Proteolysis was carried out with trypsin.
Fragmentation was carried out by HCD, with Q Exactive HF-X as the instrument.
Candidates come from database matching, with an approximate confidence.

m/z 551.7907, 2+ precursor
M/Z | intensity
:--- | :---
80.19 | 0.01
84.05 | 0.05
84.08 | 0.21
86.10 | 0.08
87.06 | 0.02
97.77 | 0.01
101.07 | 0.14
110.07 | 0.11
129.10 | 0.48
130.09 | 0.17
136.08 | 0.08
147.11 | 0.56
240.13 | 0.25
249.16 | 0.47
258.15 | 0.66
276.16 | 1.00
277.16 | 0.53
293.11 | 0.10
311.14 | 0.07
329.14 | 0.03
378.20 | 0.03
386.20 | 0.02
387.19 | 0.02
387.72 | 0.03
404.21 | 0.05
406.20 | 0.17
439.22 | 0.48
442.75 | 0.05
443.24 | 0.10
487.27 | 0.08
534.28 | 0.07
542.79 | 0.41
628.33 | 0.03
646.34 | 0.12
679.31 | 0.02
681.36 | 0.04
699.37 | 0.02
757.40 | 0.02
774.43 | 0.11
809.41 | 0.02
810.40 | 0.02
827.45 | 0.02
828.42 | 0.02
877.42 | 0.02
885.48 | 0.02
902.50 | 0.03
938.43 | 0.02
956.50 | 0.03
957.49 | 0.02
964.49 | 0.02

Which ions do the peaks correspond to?
y1 +K 147.11; y2 +E 276.16; y3 +Q 404.21; y5 +EL 646.34; y6 +K 774.43; y6++ 387.72; y7 +Q 902.50; y8++ +A 487.27; b3 +EAQ 329.14; b6 +KEL 699.37; y1-H2O 129.10; y1-NH3 130.09; y2-H2O 258.15; y3-H2O 386.20; y3-NH3 387.19; y5-H2O 628.33; y6-NH3 757.40; y7-NH3 885.48; y7-H2O++ 442.75; y7-NH3++ 443.24; y8-NH3 956.50; b3-H2O 311.14; b6-H2O 681.36; b7-H2O 809.41; b7-NH3 810.40; precursor-H2O++ 542.79; immonium E-H2O 84.05; immonium K-NH3 84.08; immonium L/I 86.10; immonium Q 101.07

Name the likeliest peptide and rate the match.
EAQKELQEK (99%)

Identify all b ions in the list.
b3 and b6.

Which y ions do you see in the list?
y1, y2, y3, y5, y6, y7 and y8.

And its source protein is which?
U4/U6 small nuclear ribonucleoprotein Prp3 (Prpf3, Q922U1), residues 455 to 463.